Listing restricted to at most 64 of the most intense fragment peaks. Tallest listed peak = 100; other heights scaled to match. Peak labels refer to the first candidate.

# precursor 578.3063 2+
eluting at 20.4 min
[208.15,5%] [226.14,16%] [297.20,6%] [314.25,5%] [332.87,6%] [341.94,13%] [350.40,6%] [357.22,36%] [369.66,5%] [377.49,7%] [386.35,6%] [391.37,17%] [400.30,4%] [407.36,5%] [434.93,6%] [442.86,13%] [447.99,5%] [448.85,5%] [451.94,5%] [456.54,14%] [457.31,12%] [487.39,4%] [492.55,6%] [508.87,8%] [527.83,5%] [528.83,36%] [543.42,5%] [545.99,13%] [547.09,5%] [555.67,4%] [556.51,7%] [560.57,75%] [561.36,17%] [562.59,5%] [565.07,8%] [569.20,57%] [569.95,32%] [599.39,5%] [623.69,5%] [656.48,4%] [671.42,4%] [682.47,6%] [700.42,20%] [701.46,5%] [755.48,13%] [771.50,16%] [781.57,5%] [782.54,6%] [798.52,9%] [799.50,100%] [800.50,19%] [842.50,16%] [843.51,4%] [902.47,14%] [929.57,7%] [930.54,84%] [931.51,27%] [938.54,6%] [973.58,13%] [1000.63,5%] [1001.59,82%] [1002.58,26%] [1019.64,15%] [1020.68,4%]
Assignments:
799.50 → b(7)
930.54 → b(8)
1001.59 → b(9)
569.20 → prec-H2O++
357.22 → y(3)
931.51 → b(8) isotope
1002.58 → b(9) isotope
700.42 → b(6)
800.50 → b(7) isotope
842.50 → y(8)
771.50 → a(7)
226.14 → y(2)
456.54 → y(4)
973.58 → a(9)
297.20 → b(2)-NH3
682.47 → b(6)-H2O
782.54 → b(7)-NH3
599.39 → b(5)
208.15 → y(2)-H2O
314.25 → b(2)
781.57 → b(7)-H2O
701.46 → b(6) isotope
671.42 → y(6)
843.51 → y(8) isotope
Suggested sequence: FR[+10.0083]GNNTVMAK[+8.0142]
Confidence: very strong
PTMs: a heavy SILAC label on R2 and a heavy SILAC label on K10; Elemental formula: C36[13C]12H80N10[15N]6O14S; Mass error: -0.4 ppm; Matched intensity: 58%; Cleavages seen: 7 of 9; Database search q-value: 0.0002; Protein: DNA-directed RNA polymerase subunit beta (rpoB, A6QEJ4); Residues: 595-604; Taxon: Staphylococcus aureus; Measured neutral mass: 1154.598 Da

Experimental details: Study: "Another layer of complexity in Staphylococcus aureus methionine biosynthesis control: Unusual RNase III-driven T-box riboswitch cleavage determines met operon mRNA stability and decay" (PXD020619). Biological source: Staphylococcus aureus subsp. aureus str. Newman. Digestion of the proteins employed trypsin. Note that fragmentation was by CID. Fragment m/z values are accurate only to about 0.5.